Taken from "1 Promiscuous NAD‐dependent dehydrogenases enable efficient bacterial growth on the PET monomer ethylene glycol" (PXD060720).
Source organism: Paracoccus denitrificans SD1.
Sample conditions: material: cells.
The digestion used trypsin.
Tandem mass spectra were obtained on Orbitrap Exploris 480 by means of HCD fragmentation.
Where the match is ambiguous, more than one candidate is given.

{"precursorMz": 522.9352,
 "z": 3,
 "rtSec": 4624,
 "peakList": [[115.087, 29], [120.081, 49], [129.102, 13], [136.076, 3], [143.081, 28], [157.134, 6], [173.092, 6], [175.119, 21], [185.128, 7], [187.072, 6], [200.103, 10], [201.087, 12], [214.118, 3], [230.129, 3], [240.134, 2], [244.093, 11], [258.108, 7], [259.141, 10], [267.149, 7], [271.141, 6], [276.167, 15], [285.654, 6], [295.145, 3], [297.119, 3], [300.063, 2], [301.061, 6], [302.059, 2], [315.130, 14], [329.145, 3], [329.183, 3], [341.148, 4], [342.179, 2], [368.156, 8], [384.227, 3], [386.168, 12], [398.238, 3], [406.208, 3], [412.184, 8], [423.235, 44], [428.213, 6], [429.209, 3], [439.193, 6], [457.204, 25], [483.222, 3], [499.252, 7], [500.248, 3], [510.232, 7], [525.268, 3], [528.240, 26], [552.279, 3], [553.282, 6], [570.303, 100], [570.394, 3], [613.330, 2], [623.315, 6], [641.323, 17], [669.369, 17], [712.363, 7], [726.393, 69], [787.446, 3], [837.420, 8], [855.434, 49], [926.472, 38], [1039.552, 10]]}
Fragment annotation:
175.12 y1 +R
276.17 y2 +T
423.24 y3 +F
570.30 y4 +F
285.65 y4^2
669.37 y5 +V
726.39 y6 +G
855.43 y7 +E
926.47 y8 +A
1039.55 y9 +L
143.08 b2 +AA
214.12 b3 +A
329.15 b4 +D
386.17 b5 +G
457.20 b6 +A
528.24 b7 +A
641.32 b8 +L
712.36 b9 +A
259.14 y2-NH3
406.21 y3-NH3
553.28 y4-NH3
837.42 y7-H2O
368.16 b5-H2O
439.19 b6-H2O
510.23 b7-H2O
623.32 b8-H2O
115.09 a2
429.21 a6
500.25 a7
613.33 a8
157.13 int AL-CO
173.09 int AE-CO
185.13 int AL
187.07 int AD
200.10 int GAA
201.09 int AE
244.09 int ADG
258.11 int AAD
267.15 int FF-CO
295.15 int FF
315.13 int AADG
120.08 imm(F)
Best hit: AAADGAALAEGVFFTR
How sure: 99%
Formula: C70H107N19O22
Error: -0.0 ppm
Bond coverage: 14 of 15
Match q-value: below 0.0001
Protein: Probable cytosol aminopeptidase (pepA, A1B0H0)
Location: 204-219
Protein's organism: Paracoccus denitrificans
Neutral mass: 1565.784 Da